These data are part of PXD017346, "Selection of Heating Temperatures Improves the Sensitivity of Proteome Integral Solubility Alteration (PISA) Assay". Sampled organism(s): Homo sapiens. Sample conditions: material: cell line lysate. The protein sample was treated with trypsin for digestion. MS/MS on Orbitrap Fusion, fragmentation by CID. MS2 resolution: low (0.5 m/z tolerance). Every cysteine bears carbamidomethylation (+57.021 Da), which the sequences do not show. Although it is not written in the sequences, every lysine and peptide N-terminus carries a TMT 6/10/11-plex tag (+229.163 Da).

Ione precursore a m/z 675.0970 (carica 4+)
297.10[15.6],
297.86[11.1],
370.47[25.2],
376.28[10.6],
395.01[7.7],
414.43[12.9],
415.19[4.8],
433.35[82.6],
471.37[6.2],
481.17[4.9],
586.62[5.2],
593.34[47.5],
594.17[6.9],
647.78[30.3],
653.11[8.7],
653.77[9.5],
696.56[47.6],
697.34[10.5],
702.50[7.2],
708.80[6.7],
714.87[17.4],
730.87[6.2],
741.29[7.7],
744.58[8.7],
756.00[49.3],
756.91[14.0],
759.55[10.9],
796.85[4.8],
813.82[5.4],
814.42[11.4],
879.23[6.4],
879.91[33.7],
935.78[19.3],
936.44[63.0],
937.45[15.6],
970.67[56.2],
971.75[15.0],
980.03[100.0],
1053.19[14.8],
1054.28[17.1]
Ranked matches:
* LCSSPVSMVHLADMLSFCGK (prob. 90%)
Mods: only the fixed ones | Molecular formula: C111[13C]8H195N27[15N]2O33S4 | Mass error: +0.9 ppm | Bonds covered: 6 of 19 | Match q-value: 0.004 | Protein's organism: Homo sapiens
Fragment assignments: 433.35 = y2, 936.44 = b15²⁺, 970.67 = b16-H2O²⁺, 593.34 = y3, 879.91 = b14²⁺, 297.10 = y3²⁺, 1053.19 = b17²⁺, 414.43 = y5²⁺, 376.28 = y1, 594.17 = y3+i, 813.82 = b13²⁺